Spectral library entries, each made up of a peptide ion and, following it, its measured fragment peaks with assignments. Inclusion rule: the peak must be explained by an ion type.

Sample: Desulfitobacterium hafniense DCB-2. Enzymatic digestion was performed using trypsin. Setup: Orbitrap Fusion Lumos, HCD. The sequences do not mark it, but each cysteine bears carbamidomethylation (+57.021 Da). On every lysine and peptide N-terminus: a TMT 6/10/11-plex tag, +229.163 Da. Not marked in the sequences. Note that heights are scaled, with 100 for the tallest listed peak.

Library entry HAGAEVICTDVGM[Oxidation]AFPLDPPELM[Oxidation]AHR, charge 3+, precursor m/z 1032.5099
1439.720: 3 (b12)
1382.699: 3 (b11)
1291.650: 3 (y11)
1283.630: 16 (b10)
1227.652: 10 (y11-CH4SO)
1067.555: 5 (b8)
1039.560: 2 (a8)
1017.515: 2 (y9-CH4SO)
966.486: 33 (y8)
951.463: 3 (b16(2+))
949.465: 2 (y8-NH3)
907.524: 33 (b7)
902.488: 100 (y8-CH4SO)
879.529: 3 (a7)
869.433: 6 (y7)
805.435: 9 (y7-CH4SO)
794.440: 39 (b6)
766.445: 6 (a6)
720.365: 6 (b12(2+))
708.382: 3 (y6-CH4SO)
695.371: 29 (b5)
691.854: 2 (b11(2+))
667.376: 4 (a5)
643.332: 3 (y5)
642.319: 19 (b10(2+))
633.314: 3 (b10-H2O(2+))
579.339: 6 (y5-CH4SO)
566.328: 7 (b4)
538.333: 2 (a4)
534.281: 4 (b8(2+))
520.281: 4 (internal-PLDPP)
495.291: 4 (b3)
490.199: 3 (internal-ICTD)
483.747: 7 (y8(2+))
466.254: 2 (y4-CH4SO)
454.266: 5 (b7(2+))
451.748: 5 (y8-CH4SO(2+))
438.269: 7 (b2)
435.221: 4 (y7(2+))
403.221: 2 (y7-CH4SO(2+))
397.724: 18 (b6(2+))
383.217: 3 (y3)
377.114: 8 (internal-CTD)
367.231: 9 (b1)
359.104: 3 (internal-CTD-H2O)
348.189: 12 (b5(2+))
339.236: 2 (a1)
326.173: 8 (internal-PLD)
312.179: 2 (y2)
276.102: 5 (internal-GM[Oxidation]A)
274.123: 3 (internal-IC)
230.171: 4 (whole tag)
227.104: 2 (internal-PE)
205.065: 6 (internal-GM[Oxidation])
175.120: 6 (y1)
133.044: 3 (immonium C(cam))
Chance of being right: 99%

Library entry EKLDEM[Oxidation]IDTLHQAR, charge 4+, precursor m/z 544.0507
953.520: 8 (y8)
840.436: 33 (y7)
766.410: 7 (b9-H2O(2+))
725.404: 35 (y6)
724.892: 19 (b8(2+))
624.360: 25 (y5)
610.836: 37 (b6(2+))
537.319: 85 (b5(2+))
511.276: 100 (y4)
494.249: 9 (y4-NH3)
472.797: 81 (b4(2+))
415.284: 9 (b3(2+))
374.216: 52 (y3)
359.214: 9 (b1)
358.740: 9 (b2(2+))
357.190: 7 (y3-NH3)
312.684: 10 (y5(2+))
266.126: 13 (internal-HQ)
256.141: 48 (y4(2+))
251.151: 6 (internal-LH)
246.157: 15 (y2)
230.171: 47 (whole tag)
175.120: 21 (y1)
158.093: 7 (y1-NH3)
110.072: 53 (immonium H)
102.055: 14 (immonium E)
Chance of being right: 99%

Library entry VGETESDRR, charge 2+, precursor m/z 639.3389
1103.551: 16 (b8)
1085.538: 5 (b8-H2O)
1075.562: 6 (a8)
949.434: 5 (y8)
947.454: 48 (b7)
932.413: 4 (y8-NH3)
931.424: 6 (y8-H2O)
929.443: 5 (b7-H2O)
832.427: 5 (b6)
745.396: 14 (b5)
717.400: 8 (a5)
630.826: 26 (p-NH3(2+))
630.333: 54 (p-H2O(2+))
616.353: 8 (b4)
552.282: 15 (b8(2+))
515.305: 17 (b3)
487.309: 6 (a3)
386.261: 5 (b2)
331.221: 25 (y2)
329.240: 15 (b1)
314.195: 10 (y2-NH3)
313.210: 13 (y2-H2O)
301.245: 16 (a1)
230.171: 41 (whole tag)
175.119: 100 (y1)
158.093: 7 (y1-NH3)
157.109: 6 (y1-H2O)
112.087: 7 (immonium R-NH3)
Chance of being right: 99%

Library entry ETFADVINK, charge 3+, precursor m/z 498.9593
892.465: 13 (b6)
793.396: 77 (b5)
678.368: 7 (b4)
607.332: 11 (b3)
603.405: 16 (y3)
490.321: 44 (y2)
473.294: 8 (y2-NH3)
460.263: 8 (b2)
376.277: 55 (y1)
359.214: 9 (b1)
331.219: 18 (a1)
230.171: 100 (whole tag)
120.081: 22 (immonium F)
102.055: 12 (immonium E)
Chance of being right: 99%

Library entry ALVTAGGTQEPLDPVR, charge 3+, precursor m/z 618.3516
1158.644: 2 (b10 13C)
1157.642: 2 (b10)
1028.599: 2 (b9)
953.509: 6 (y8)
936.485: 5 (y8-NH3)
900.540: 6 (b8)
882.529: 5 (b8-H2O)
872.545: 4 (a8)
825.450: 13 (y7)
807.440: 4 (y7-H2O)
799.492: 21 (b7)
742.470: 20 (b6)
696.407: 60 (y6)
685.448: 20 (b5)
679.381: 3 (y6-NH3)
667.438: 7 (b5-H2O)
657.453: 3 (a5)
614.411: 38 (b4)
599.354: 8 (y5)
596.400: 18 (b4-H2O)
586.416: 2 (a4)
513.363: 35 (b3)
486.270: 10 (y4)
485.368: 5 (a3)
469.243: 3 (y4-NH3)
414.294: 30 (b2)
386.299: 4 (a2)
371.242: 100 (y3)
354.215: 11 (y3-NH3)
353.231: 4 (y3-H2O)
348.707: 6 (y6(2+))
326.173: 9 (internal-PLD)
301.209: 12 (b1)
273.214: 3 (a1)
258.110: 5 (internal-QE)
257.162: 2 (y2-NH3)
240.099: 3 (internal-QE-H2O)
230.171: 5 (whole tag)
230.115: 7 (internal-TQ)
216.099: 2 (internal-GGT)
213.088: 2 (internal-DP)
212.104: 5 (internal-TQ-H2O)
211.145: 2 (internal-PL)
198.088: 6 (internal-GGT-H2O)
197.129: 4 (internal-PV)
183.150: 6 (internal-PL-CO)
175.120: 18 (y1)
169.134: 5 (internal-PV-CO)
159.077: 3 (internal-GT)
158.093: 5 (y1-NH3)
141.067: 3 (internal-GT-H2O)
101.071: 4 (immonium Q)
Chance of being right: 99%